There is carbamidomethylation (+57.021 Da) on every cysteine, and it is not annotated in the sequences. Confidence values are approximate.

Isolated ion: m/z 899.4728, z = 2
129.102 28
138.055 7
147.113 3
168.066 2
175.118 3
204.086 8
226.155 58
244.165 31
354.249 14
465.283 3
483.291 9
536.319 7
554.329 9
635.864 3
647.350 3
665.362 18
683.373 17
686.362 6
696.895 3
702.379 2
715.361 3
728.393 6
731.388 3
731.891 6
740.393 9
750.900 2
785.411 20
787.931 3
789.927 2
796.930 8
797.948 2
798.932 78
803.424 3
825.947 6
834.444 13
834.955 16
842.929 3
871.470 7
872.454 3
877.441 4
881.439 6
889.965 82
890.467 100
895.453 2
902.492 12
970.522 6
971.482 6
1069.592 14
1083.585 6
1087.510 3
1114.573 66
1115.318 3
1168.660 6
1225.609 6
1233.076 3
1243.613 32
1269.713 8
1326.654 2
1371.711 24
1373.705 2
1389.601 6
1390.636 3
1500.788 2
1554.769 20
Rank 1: LDNGETVVVRPSGTEPK - 0.99
Monoisotopic mass: 1796.9268 Da
Error: +2.3 ppm
Explained intensity: 37%
Cleavages seen: 11 of 16
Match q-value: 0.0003
Precursor neutral mass: 1796.931 Da
Explained peaks:
mz,ion
147.113,y1
244.165,y2
715.361,y7
871.470,y8
970.522,y9
1069.592,y10
1168.660,y11
1269.713,y12
728.393,y14++
785.411,y15++
842.929,y16++
1083.585,b10
1554.769,b15
129.102,y1-H2O
226.155,y2-H2O
890.467,precursor-H2O++

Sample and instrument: Enzyme: trypsin.